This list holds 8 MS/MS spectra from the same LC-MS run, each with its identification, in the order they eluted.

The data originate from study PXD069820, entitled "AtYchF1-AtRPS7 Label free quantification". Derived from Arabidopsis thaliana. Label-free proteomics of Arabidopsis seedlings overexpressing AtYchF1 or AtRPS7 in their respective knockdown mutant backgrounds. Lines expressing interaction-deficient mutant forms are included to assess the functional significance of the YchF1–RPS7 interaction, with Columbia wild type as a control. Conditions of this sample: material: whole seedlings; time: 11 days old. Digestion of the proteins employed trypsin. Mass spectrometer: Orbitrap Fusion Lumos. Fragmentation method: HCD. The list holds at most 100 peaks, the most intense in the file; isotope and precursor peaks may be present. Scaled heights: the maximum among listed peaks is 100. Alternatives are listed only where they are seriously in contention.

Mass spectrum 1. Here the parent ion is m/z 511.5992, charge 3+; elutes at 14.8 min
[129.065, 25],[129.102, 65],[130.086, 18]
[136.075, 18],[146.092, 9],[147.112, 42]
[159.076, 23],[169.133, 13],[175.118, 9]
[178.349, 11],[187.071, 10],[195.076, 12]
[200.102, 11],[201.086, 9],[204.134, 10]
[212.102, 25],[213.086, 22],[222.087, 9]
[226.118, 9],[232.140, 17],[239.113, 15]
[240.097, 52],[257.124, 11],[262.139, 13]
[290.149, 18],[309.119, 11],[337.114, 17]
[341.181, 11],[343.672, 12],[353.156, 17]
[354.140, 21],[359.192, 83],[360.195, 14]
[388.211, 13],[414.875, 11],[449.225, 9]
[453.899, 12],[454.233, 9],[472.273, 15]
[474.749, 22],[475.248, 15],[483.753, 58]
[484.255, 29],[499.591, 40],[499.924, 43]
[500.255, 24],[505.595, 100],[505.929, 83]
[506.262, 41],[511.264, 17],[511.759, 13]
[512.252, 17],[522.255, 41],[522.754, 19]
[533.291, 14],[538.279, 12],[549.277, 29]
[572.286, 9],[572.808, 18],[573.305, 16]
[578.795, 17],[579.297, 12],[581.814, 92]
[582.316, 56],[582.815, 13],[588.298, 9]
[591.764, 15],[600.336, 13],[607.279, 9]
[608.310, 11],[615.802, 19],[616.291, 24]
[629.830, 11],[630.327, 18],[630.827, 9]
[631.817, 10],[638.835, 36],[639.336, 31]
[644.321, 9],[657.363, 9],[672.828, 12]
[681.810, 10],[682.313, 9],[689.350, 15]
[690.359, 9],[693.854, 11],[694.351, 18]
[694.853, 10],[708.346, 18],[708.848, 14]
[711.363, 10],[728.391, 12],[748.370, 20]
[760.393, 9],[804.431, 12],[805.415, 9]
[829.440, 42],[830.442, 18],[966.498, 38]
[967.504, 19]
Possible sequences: {"QQNPVHTQQLPDK": "secure, 99%"}
Fragment annotation:
y1-H2O: 129.102
y1-NH3: 130.086
y1: 147.112
NP internal: 212.102
PD internal: 213.086
b2-H2O: 239.113
b2-NH3: 240.097
b2: 257.124
y2: 262.139
y3-H2O: 341.181
b6-H2O²⁺: 343.672
b3-H2O: 353.156
b3-NH3: 354.140
y3: 359.192
y3 M+1: 360.195
y10³⁺: 388.211
y4: 472.273
y8-H2O²⁺: 474.749
y8-H2O²⁺ M+1: 475.248
y8²⁺: 483.753
y8²⁺ M+1: 484.255
prec-H2O³⁺: 505.595
prec-H2O³⁺ M+1: 505.929
prec-H2O³⁺ M+2: 506.262
b9-H2O²⁺: 522.255
b9-H2O²⁺ M+1: 522.754
y9²⁺: 533.291
b5-H2O: 549.277
y10-H2O²⁺: 572.808
y10-H2O²⁺ M+1: 573.305
b10-H2O²⁺: 578.795
b10-H2O²⁺ M+1: 579.297
y10²⁺: 581.814
y10²⁺ M+1: 582.316
y10²⁺ M+2: 582.815
y5: 600.336
y11-H2O²⁺: 629.830
y11-NH3²⁺: 630.327
y11-NH3²⁺ M+1: 630.827
y11²⁺: 638.835
y11²⁺ M+1: 639.336
y12-NH3²⁺: 694.351
y12-NH3²⁺ M+1: 694.853
y6-NH3: 711.363
y6: 728.391
y7: 829.440
y7 M+1: 830.442
y8: 966.498
y8 M+1: 967.504

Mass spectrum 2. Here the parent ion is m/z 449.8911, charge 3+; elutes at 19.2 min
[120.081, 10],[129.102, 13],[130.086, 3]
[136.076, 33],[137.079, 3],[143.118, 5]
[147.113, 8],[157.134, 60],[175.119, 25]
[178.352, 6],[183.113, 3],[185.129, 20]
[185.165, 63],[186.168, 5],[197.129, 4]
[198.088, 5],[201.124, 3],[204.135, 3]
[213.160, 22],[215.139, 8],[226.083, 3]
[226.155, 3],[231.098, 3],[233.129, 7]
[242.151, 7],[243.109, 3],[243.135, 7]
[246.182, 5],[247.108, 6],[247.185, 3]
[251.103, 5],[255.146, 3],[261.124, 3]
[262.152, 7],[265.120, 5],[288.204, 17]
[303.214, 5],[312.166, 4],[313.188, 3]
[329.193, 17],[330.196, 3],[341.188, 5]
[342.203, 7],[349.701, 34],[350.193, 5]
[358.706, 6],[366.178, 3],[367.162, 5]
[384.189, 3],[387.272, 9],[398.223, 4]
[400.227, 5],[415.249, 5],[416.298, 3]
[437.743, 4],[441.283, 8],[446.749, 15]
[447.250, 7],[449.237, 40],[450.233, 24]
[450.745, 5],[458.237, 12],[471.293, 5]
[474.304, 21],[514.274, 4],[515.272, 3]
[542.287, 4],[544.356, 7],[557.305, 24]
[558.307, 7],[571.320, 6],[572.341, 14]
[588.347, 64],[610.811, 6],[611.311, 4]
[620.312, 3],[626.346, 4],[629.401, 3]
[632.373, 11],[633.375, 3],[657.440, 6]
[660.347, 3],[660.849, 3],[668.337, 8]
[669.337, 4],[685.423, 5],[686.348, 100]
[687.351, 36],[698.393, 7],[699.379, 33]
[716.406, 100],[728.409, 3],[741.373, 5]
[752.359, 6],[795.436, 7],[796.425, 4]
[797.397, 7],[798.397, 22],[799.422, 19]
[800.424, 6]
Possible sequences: {"EYYPYTVEKR": "probable, 90%"}
Fragment annotation:
imm Y: 136.076
imm Y M+1: 137.079
y1: 175.119
a2: 265.120
y2: 303.214
y6²⁺: 398.223
y7-H2O²⁺: 437.743
y7²⁺: 446.749
y7²⁺ M+1: 447.250
y5: 632.373
y5 M+1: 633.375
y6: 795.436
Probable co-eluting peptide: ALQNSVLR/2 at m/z 450.77, with b2 185.129, y2 288.204, b3 313.188, y3 387.272, y4 474.304, y5 588.347, y6 716.406

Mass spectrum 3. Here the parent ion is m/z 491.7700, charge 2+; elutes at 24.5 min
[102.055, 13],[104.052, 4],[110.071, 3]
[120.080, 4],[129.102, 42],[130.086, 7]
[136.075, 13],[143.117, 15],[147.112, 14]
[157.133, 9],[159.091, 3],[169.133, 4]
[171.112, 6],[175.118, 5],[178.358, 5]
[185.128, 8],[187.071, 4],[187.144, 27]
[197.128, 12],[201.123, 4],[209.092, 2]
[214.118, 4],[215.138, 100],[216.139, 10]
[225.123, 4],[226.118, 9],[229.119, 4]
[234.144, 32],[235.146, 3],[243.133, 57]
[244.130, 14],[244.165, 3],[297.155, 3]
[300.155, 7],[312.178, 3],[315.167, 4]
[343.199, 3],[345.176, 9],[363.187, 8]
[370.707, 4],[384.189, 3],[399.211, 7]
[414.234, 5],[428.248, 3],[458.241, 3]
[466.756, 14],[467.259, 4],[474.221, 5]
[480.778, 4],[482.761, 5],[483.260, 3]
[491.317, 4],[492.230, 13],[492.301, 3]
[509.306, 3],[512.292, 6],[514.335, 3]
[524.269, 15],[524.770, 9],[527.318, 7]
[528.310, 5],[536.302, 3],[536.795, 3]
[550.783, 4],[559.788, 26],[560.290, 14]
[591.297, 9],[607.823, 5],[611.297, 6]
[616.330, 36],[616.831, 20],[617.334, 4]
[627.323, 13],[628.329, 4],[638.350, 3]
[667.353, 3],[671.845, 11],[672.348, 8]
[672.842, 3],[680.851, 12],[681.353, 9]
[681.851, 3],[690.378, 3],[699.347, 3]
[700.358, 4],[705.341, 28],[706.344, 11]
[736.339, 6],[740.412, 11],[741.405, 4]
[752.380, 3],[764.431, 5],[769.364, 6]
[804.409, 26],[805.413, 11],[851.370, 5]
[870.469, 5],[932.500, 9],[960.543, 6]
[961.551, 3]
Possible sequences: {"ELLDLSHR": "secure, 99%"}
Fragment annotation:
a1: 102.055
imm H: 110.071
y1: 175.118
a2: 215.138
b2-H2O: 225.123
b2: 243.133
y2: 312.178
y6²⁺: 370.707
y3: 399.211
prec-H2O²⁺: 482.761
prec-H2O²⁺ M+1: 483.260
y4: 512.292
y5: 627.323
y5 M+1: 628.329
y6: 740.412
Probable co-eluting peptide: LELADKVNVEESK/3 at m/z 491.93, with y1 147.112, y2 234.144, y3 363.187, y4 492.230, y5 591.297, y6 705.341, y7 804.409, y8 932.500

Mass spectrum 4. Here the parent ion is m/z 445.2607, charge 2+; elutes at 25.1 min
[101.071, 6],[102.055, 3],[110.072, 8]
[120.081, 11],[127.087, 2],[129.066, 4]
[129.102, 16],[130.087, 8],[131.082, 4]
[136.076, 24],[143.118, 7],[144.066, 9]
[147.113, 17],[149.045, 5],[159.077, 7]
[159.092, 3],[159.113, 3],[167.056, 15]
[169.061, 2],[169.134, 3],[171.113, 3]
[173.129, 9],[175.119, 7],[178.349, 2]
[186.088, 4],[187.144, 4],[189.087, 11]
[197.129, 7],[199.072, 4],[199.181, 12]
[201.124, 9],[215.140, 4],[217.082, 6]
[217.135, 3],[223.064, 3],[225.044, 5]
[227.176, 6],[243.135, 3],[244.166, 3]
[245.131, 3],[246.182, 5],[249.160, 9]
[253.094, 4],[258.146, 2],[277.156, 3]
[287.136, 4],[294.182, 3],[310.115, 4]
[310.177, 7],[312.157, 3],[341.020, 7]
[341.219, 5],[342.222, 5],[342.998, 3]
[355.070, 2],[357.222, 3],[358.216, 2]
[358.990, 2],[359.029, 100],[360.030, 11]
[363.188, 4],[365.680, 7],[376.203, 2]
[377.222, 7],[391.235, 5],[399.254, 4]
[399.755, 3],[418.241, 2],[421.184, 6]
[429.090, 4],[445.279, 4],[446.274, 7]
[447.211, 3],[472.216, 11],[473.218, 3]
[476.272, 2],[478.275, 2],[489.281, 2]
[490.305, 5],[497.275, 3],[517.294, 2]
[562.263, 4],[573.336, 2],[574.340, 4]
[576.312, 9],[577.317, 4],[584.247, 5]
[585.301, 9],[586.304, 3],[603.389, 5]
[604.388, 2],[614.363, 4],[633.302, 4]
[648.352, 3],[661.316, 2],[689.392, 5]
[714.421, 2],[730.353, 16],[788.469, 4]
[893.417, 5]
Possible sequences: {"TGQLIMVK": "probable, 90%"}
Fragment annotation:
imm Q: 101.071
y1-H2O: 129.102
y1-NH3: 130.087
a2: 131.082
y1: 147.113
b2: 159.077
y2: 246.182
b3: 287.136
y3: 377.222
y4: 490.305
y5: 603.389
y5 M+1: 604.388
y6-NH3: 714.421
y7: 788.469
Probable co-eluting peptide: DTLIYPAHDYK/3 at m/z 445.89, with b2 217.082, y2 310.177, y4 562.263, y5 633.302, y6 730.353, y7 893.417

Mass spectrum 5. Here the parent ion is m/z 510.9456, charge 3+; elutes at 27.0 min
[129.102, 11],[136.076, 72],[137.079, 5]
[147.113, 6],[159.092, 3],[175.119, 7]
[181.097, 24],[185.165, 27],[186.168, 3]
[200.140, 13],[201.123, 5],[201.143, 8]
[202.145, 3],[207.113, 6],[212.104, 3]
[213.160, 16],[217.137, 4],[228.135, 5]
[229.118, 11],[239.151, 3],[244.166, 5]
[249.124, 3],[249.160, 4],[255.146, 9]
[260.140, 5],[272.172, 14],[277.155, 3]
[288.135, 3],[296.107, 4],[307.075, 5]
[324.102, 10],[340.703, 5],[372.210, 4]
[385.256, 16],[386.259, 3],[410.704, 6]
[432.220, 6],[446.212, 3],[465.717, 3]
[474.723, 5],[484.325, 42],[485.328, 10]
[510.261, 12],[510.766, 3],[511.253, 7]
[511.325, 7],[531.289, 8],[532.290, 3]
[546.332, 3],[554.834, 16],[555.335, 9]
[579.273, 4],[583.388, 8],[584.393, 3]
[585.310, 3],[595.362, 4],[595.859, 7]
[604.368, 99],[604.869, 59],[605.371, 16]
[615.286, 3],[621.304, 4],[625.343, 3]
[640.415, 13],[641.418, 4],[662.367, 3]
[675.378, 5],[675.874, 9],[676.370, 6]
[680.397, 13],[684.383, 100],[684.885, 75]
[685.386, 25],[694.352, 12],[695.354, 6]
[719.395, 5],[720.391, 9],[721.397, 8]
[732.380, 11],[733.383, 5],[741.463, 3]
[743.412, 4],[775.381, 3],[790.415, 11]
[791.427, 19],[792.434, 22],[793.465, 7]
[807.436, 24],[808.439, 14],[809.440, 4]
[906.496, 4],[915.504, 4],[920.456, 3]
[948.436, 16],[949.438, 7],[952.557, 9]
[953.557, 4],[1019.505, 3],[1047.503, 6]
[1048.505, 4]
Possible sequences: {"YC(+57.02)VRPNTGVVLPR": "secure, 99%"}
Fragment annotation:
imm Y: 136.076
imm Y M+1: 137.079
y1: 175.119
VL-CO internal: 185.165
VL-CO internal M+1: 186.168
PN internal: 212.104
VL internal: 213.160
y2-NH3: 255.146
y2: 272.172
a2: 296.107
b2: 324.102
y3: 385.256
y3 M+1: 386.259
b7²⁺: 446.212
b8-H2O²⁺: 465.717
b8²⁺: 474.723
y4: 484.325
y4 M+1: 485.328
y10²⁺: 554.834
y10²⁺ M+1: 555.335
b4: 579.273
y5: 583.388
y5 M+1: 584.393
y11-H2O²⁺: 595.362
y11-NH3²⁺: 595.859
y11²⁺: 604.368
y11²⁺ M+1: 604.869
y11²⁺ M+2: 605.371
y6: 640.415
y6 M+1: 641.418
y12-H2O²⁺: 675.378
y12-NH3²⁺: 675.874
y12-NH3²⁺ M+1: 676.370
y12²⁺: 684.383
y12²⁺ M+1: 684.885
y12²⁺ M+2: 685.386
y7: 741.463
b8: 948.436
b8 M+1: 949.438
y9: 952.557
y9 M+1: 953.557
a9: 1019.505
b9: 1047.503
b9 M+1: 1048.505

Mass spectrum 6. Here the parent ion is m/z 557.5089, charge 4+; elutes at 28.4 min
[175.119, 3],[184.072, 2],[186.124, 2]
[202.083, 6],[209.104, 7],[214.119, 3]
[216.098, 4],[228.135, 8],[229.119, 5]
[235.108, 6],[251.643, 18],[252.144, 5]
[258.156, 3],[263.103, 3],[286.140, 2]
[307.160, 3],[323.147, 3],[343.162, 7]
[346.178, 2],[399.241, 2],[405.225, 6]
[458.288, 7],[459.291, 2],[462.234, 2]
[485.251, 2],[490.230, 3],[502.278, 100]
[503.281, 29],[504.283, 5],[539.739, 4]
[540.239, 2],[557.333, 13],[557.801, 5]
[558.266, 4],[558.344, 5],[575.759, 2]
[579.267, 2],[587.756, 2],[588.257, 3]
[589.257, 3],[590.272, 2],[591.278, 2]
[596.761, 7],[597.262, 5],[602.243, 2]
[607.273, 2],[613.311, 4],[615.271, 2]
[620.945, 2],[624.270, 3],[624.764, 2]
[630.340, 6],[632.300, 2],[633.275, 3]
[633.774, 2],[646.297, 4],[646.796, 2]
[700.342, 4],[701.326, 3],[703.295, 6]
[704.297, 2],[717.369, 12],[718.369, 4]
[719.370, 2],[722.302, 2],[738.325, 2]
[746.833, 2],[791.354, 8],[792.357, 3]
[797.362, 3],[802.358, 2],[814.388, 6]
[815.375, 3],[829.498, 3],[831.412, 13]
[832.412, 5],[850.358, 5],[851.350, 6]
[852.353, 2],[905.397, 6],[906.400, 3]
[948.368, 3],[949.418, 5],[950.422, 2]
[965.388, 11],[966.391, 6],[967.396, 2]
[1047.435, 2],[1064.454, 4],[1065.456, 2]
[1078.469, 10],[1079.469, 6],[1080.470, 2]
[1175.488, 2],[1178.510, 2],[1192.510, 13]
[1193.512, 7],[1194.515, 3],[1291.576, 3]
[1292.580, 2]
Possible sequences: {"VTTNSGEQFKGDTPSAC(+57.02)WNK": "probable, 90%"}
Fragment annotation:
y9²⁺: 539.739
y9²⁺ M+1: 540.239
y4-H2O: 589.257
y4: 607.273
b12-NH3²⁺: 624.270
y11²⁺: 632.300
b16-NH3²⁺: 802.358
y19²⁺: 1064.454
y9: 1078.469
y9 M+1: 1079.469
y9 M+2: 1080.470

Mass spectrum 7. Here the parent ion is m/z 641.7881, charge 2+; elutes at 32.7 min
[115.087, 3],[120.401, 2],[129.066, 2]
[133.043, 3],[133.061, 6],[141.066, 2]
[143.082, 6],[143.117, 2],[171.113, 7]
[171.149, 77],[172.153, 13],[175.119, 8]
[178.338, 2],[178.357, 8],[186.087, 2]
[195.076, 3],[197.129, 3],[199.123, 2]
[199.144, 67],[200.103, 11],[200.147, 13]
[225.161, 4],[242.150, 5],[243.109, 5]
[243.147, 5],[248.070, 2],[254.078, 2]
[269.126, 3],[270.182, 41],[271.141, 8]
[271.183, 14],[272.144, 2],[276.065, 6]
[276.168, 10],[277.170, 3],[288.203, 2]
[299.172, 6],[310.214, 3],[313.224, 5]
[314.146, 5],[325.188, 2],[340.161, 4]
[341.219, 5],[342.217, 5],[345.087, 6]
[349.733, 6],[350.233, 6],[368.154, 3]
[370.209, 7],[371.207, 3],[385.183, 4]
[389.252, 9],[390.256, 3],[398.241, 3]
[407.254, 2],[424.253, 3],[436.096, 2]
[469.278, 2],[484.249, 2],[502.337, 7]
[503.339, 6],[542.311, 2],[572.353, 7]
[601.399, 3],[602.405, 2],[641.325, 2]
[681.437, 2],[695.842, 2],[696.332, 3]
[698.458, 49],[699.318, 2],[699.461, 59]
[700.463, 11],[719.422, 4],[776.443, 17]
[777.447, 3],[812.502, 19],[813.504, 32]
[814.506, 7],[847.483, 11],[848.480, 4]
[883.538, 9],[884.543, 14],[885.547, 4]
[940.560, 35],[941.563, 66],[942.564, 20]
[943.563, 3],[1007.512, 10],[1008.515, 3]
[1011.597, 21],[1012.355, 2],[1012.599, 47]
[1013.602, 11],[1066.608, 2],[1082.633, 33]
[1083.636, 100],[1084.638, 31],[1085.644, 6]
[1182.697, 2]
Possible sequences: {"DC(+57.02)C(+57.02)AGFGQVIR": "probable, 90%"}
Fragment annotation:
imm C(cam): 133.043
y1: 175.119
a2: 248.070
b2: 276.065
y2: 288.203
b3: 436.096
y5: 572.353
y6: 719.422
y7: 776.443
y7 M+1: 777.447
y8: 847.483
y8 M+1: 848.480
y9: 1007.512
y9 M+1: 1008.515
Probable co-eluting peptide: VVAAGANPVLITR/2 at m/z 640.89, with b2 199.144, b3 270.182, y2 276.168, b4 341.219, y3 389.252, b5 398.241, b6 469.278, y4 502.337, y6 698.458, y7 812.502, y8 883.538, y9 940.560, y10 1011.597, y11 1082.633

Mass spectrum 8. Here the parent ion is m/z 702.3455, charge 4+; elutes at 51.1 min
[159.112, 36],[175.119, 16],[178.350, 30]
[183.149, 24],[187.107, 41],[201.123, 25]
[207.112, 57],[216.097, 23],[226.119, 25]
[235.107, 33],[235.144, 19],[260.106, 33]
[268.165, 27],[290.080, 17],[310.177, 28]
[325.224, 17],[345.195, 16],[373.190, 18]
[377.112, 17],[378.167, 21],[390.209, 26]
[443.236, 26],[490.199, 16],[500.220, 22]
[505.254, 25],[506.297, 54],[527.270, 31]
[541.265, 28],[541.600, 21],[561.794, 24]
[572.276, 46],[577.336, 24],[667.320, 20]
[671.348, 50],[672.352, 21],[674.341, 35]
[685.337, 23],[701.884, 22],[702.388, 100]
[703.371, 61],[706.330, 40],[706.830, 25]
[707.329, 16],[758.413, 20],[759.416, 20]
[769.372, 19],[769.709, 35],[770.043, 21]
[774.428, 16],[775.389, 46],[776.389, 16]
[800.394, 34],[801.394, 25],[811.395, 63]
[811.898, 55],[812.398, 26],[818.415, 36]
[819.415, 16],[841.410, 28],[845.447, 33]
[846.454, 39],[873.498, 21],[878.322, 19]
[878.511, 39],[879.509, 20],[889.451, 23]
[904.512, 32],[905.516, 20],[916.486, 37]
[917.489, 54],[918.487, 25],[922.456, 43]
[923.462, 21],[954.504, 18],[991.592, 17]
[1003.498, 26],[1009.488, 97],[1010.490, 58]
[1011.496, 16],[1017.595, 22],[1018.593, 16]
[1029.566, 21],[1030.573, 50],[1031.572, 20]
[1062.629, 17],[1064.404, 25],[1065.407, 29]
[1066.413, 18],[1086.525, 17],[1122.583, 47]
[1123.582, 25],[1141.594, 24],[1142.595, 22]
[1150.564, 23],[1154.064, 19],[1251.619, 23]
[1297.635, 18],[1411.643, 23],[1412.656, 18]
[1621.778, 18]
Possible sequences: {"VSVTNPYSHSIPIC(+57.02)EISFTFHSAGR": "secure, 99%"}
Fragment annotation:
a2: 159.112
y1: 175.119
b2: 187.107
SAG internal: 216.097
b3-H2O: 268.165
y4-NH3: 373.190
y4: 390.209
C(+57.02)EIS internal: 490.199
PIC(+57.02)E internal: 500.220
y9²⁺: 505.254
y5: 527.270
y14³⁺: 541.265
y14³⁺ M+1: 541.600
y10²⁺: 561.794
y6: 674.341
PYSHSI internal: 685.337
y12²⁺: 706.330
y12²⁺ M+1: 706.830
y12²⁺ M+2: 707.329
y20³⁺: 769.372
y20³⁺ M+1: 769.709
y20³⁺ M+2: 770.043
y7: 775.389
y7 M+1: 776.389
y14²⁺: 811.395
y14²⁺ M+1: 811.898
y14²⁺ M+2: 812.398
y8: 922.456
y8 M+1: 923.462
y9: 1009.488
y9 M+1: 1010.490
y9 M+2: 1011.496
y10: 1122.583
y10 M+1: 1123.582
y11: 1251.619
y12: 1411.643
y12 M+1: 1412.656
y14: 1621.778
Probable co-eluting peptide: LGSQLDVLAPVKY/2 at m/z 701.90, with y2 310.177, y4 506.297, y5 577.336, y8 904.512, y9 1017.595